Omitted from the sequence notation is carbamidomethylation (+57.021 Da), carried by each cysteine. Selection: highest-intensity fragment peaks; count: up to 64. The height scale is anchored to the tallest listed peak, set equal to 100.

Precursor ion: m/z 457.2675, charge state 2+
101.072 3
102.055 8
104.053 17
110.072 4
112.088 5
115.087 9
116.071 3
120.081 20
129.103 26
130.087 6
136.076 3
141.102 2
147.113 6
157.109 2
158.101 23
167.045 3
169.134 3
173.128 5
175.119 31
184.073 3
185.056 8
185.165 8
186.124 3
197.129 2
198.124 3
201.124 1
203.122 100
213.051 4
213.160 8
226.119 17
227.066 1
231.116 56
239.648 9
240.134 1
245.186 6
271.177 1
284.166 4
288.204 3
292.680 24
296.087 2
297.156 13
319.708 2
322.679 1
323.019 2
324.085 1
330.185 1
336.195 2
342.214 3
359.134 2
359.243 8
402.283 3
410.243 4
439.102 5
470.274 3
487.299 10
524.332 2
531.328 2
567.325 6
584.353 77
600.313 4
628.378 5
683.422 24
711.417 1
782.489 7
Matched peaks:
101.072,immonium Q
104.053,immonium M
112.088,immonium R-NH3
157.109,y1-H2O
169.134,int VP-CO
175.119,y1
197.129,int VP
198.124,int PQ-CO
203.122,a2
226.119,int PQ
231.116,b2
271.177,y2-NH3
284.166,y5-NH3++
288.204,y2
292.680,y5++
297.156,int PQA
330.185,b3
342.214,y6++
359.243,y3
410.243,int PQAL
470.274,y4-NH3
487.299,y4
567.325,y5-NH3
584.353,y5
683.422,y6
782.489,y7
Assignment: MVVPQALR 99%
Formula: C40H72N12O10S; Backbone bonds with an ion: 7 of 7; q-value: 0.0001; Observed mass: 912.520 Da; Residues the ladder does not order: none

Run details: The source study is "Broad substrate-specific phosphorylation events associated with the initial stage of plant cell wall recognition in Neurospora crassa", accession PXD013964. Biological source: Neurospora crassa. Protease used: trypsin. Source instrument: Q Exactive.